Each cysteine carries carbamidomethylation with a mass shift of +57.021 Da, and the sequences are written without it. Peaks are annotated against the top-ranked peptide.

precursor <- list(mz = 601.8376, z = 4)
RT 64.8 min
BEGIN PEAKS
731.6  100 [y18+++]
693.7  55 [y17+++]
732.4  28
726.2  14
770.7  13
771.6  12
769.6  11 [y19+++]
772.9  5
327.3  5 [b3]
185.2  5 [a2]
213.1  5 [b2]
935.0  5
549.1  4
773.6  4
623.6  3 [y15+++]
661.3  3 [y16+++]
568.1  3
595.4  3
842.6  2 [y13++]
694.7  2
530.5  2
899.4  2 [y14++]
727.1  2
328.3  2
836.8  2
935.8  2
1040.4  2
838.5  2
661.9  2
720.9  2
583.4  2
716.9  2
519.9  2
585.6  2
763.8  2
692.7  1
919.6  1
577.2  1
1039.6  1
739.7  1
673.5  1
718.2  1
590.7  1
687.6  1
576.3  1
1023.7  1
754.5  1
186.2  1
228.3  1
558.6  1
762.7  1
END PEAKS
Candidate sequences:
  VLNPLAIDDYKWDQLVVFKK [0.99]
Explained intensity: 58% | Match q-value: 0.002 | Organism: Trypanosoma brucei | Neutral mass: 2403.321 Da

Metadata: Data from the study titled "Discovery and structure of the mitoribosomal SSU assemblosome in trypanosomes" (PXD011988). Organism of origin: Trypanosoma brucei brucei TREU927. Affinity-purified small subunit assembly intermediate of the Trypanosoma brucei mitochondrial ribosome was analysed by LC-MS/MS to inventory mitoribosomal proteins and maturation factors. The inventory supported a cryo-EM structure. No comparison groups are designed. Recorded for this sample: strain: TREU927; material: affinity-purified mitoribosomal small subunit assembly intermediate. Proteins were subjected to digestion with trypsin. The data come from LTQ Orbitrap Elite. MS2 resolution: low (0.5 m/z tolerance).